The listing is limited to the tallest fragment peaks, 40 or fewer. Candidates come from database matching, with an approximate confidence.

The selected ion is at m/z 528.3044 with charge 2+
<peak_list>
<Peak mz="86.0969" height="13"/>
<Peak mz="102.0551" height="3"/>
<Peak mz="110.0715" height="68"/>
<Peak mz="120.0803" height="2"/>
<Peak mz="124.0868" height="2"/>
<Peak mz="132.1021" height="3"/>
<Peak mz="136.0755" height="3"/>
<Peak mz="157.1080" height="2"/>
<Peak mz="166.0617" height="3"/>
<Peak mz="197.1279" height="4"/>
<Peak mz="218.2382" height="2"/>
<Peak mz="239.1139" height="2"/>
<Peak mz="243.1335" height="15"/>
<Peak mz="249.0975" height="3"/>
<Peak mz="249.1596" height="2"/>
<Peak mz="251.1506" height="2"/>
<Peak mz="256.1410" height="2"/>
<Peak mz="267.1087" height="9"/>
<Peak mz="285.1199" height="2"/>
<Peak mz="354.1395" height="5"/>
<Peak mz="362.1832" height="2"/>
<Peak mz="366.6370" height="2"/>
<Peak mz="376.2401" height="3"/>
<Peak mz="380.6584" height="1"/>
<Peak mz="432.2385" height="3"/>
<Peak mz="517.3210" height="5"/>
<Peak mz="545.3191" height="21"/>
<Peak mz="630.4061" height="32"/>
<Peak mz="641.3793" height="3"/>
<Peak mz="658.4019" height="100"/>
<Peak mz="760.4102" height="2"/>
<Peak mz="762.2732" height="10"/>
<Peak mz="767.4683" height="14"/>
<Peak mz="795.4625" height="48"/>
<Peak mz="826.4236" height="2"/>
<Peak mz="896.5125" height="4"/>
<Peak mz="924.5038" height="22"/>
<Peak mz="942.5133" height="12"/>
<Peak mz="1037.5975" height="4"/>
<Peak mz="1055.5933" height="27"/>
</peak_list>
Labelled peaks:
132.1021: y1+
432.2385: b3+
545.3191: b4+
658.4019: b5+
795.4625: b6+
924.5038: b7+
243.1335: y2-H2O+
641.3793: b5-NH3+
517.3210: a4+
630.4061: a5+
767.4683: a6+
896.5125: a7+
1055.5933: precursor+
239.1139: int. HE-CO
249.0975: int. HE-H2O
251.1506: int. IH
267.1087: int. HE
86.0969: immonium L/I
102.0551: immonium E
110.0715: immonium H
120.0803: immonium F
Proposed peptide: RQFLIHEL
Posterior probability: 98%
Molecular formula: C49H78N14O12; Precursor error: +1.8 ppm; Explained intensity: 86%; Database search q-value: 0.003; Order taken from the database: R1-F3

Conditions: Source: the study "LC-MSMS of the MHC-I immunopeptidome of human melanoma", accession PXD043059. Species sampled: Homo sapiens. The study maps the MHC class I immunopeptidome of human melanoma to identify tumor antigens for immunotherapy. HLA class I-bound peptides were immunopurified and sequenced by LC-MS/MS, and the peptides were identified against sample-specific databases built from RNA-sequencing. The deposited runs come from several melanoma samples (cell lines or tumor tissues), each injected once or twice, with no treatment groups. Experimental condition: extract: MHC class I immunoprecipitated peptides. Which protease was used? None; the peptides were measured undigested. Run on orbitrap.